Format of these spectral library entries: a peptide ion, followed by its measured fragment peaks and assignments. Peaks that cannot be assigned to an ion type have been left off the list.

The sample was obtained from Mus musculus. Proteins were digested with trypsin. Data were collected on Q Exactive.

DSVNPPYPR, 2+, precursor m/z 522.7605
87.057 17 immonium N
88.041 27 a1
112.088 7 immonium R-NH3
136.077 82 immonium Y
158.094 12 y1-NH3
175.073 13 a2
175.120 28 y1
185.057 8 b2-H2O
203.067 15 b2
255.147 12 y2-NH3
266.649 6 y4++
272.173 18 y2
284.125 25 b3-H2O
315.177 38 y5++
358.180 7 int(PPY)
435.238 6 y3
532.292 37 y4
629.345 100 y5
743.389 28 y6
842.463 7 y7
Posterior probability: 99%